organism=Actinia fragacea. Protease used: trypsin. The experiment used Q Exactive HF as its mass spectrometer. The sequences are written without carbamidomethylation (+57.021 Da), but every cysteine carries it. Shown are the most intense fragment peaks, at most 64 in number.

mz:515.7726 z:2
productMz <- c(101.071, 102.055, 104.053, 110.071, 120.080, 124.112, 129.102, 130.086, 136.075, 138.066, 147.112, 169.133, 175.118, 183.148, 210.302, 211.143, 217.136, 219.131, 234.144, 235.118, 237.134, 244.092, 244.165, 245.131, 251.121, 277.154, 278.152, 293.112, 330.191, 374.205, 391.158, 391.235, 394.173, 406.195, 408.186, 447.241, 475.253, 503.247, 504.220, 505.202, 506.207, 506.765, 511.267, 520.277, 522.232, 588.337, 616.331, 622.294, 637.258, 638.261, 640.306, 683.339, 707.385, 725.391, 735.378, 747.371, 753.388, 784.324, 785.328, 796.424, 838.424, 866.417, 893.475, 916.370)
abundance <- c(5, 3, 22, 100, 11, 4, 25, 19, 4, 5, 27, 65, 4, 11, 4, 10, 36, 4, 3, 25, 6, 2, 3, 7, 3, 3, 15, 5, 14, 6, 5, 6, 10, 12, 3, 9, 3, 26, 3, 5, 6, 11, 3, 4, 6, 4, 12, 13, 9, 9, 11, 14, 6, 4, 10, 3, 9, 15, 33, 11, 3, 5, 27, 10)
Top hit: HPLYEIMK
Assignment confidence: 99%
Mods: none | Elemental formula: C48H75N11O12S | Calculated monoisotopic mass: 1029.5317 Da | Intensity explained: 68% | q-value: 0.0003 | Protein: Uncharacterized protein LOC116308077 (LOC116308077, A0A6P8J941) | Measured neutral mass: 1029.531 Da | Order taken from the database: none
What each peak is: {"102.055": "imm(E)", "104.053": "imm(M)", "110.071": "imm(H)", "129.102": "y1-H2O", "130.086": "y1-NH3", "136.075": "imm(Y)", "147.112": "y1", "183.148": "internal PL-CO", "211.143": "internal PL", "217.136": "internal IM-CO", "235.118": "b2", "245.131": "internal IM", "277.154": "internal LY", "278.152": "y2", "293.112": "internal YE", "330.191": "b3-H2O", "374.205": "y3-NH3", "391.235": "y3", "406.195": "internal LYE", "447.241": "y7^2+", "503.247": "y4-NH3", "506.765": "prec-H2O^2+", "511.267": "b4", "520.277": "y4", "616.331": "internal PLYEI", "622.294": "b5-H2O", "640.306": "b5", "683.339": "y5", "725.391": "a6", "735.378": "b6-H2O", "747.371": "internal PLYEIM", "753.388": "b6", "796.424": "y6", "866.417": "b7-H2O", "893.475": "y7"}